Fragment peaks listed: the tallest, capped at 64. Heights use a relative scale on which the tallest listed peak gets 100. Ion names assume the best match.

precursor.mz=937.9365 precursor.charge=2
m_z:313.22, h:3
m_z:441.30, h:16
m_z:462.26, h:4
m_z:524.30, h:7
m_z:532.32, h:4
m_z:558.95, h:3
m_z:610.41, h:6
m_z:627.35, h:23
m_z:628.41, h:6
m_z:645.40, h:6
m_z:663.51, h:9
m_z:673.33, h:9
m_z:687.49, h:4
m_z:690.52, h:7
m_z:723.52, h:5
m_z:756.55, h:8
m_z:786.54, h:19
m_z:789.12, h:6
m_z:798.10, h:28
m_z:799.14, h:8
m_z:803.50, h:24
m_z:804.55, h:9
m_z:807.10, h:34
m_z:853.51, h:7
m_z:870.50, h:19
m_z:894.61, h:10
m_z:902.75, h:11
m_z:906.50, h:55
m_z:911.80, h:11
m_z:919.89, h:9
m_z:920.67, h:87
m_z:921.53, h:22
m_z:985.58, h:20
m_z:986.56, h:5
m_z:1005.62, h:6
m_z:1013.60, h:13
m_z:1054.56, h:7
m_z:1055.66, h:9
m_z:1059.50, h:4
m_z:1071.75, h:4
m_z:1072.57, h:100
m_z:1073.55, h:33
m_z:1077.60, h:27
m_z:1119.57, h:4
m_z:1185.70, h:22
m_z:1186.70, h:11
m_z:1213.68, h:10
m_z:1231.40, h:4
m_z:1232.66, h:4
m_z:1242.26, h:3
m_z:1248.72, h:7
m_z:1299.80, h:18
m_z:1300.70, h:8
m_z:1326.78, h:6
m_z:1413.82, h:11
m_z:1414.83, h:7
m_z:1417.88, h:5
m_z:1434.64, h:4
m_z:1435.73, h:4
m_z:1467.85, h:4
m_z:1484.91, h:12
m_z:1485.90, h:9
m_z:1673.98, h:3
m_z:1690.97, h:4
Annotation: 313.22 -> y2; 441.30 -> y3; 462.26 -> b4; 610.41 -> y4-NH3; 627.35 -> y4; 628.41 -> y4 iso1; 673.33 -> b6-NH3; 690.52 -> b6; 756.55 -> y5; 786.54 -> b7-NH3; 798.10 -> y13-H2O 2+; 803.50 -> b7; 804.55 -> b7 iso1; 807.10 -> y13 2+; 853.51 -> y6-NH3; 870.50 -> y6; 985.58 -> y7; 986.56 -> y7 iso1; 1005.62 -> b9; 1054.56 -> y8-H2O; 1072.57 -> y8; 1073.55 -> y8 iso1; 1119.57 -> b10; 1185.70 -> y9; 1186.70 -> y9 iso1; 1248.72 -> b11; 1299.80 -> y10; 1300.70 -> y10 iso1; 1413.82 -> y11; 1414.83 -> y11 iso1; 1434.64 -> b12; 1435.73 -> b12 iso1; 1467.85 -> y12-NH3; 1484.91 -> y12; 1485.90 -> y12 iso1; 1673.98 -> b14-NH3; 1690.97 -> b14
What it could be:
1) YVQANNISDNEWQQR(+10): confident
Molecular formula: C73[13C]6H117N21[15N]4O28; Cleavages seen: 13 of 14; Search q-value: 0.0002; From protein: tRNA uridine(34) hydroxylase (trhO, A6QKH7); Species: Staphylococcus aureus; Observed mass: 1873.858 Da; Stretches of unproven order: Y1-V2

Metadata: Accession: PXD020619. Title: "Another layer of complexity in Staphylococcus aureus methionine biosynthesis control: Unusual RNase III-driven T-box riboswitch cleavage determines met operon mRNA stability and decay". Sampled organism(s): Staphylococcus aureus subsp. aureus str. Newman. The sample: strain: Newman; material: cells; medium: chemically defined medium without methionine; treatment: methionine addition after methionine deprivation; dose: 10 mM methionine. Digestion enzyme: trypsin. Fragment m/z values are accurate only to about 0.5.